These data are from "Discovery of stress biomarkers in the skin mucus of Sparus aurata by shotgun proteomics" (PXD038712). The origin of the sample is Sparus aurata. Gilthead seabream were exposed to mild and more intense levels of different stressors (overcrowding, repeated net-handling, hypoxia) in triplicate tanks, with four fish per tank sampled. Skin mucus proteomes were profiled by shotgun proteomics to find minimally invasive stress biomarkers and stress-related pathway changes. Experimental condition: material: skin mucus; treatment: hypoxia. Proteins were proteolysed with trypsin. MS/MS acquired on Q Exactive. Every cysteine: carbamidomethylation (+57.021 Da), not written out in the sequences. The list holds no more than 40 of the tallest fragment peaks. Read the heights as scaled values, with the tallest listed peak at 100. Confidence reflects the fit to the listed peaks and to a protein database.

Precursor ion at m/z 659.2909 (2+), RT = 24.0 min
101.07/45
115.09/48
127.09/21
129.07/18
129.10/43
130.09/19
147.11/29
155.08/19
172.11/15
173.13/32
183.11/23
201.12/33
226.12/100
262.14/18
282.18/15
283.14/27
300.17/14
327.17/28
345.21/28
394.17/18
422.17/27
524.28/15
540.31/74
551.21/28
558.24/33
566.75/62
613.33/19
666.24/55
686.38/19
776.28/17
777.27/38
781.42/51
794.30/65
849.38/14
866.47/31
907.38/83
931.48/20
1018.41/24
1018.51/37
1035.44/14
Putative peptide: AGGPQLQDECDK (prob. 99%)
Modified residues: only the fixed ones
Precursor mass error: +0.4 ppm
Explained intensity: 62%
Bonds covered: 10 of 11
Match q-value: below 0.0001
Neutral mass: 1316.567 Da
Stretches of unproven order: A1-G2
Ion assignments:
- 101.07: a2
- 127.09: GP-CO internal
- 129.07: b2
- 129.10: y1-H2O
- 130.09: y1-NH3
- 147.11: y1
- 155.08: GP internal
- 226.12: PQ internal
- 262.14: y2
- 283.14: b4
- 394.17: b5-NH3
- 422.17: y3
- 524.28: b6
- 551.21: y4
- 558.24: y9-NH3 2+
- 566.75: y9 2+
- 666.24: y5
- 776.28: y6-H2O
- 777.27: y6-NH3
- 794.30: y6
- 907.38: y7
- 1018.41: y8-NH3
- 1035.44: y8
Likely interfering peptide: KPASAASPAPQTPTQPPAQK, charge 3, m/z 658.35; its peaks: y5 540.31, b7 613.33, b9 781.42, y8 866.47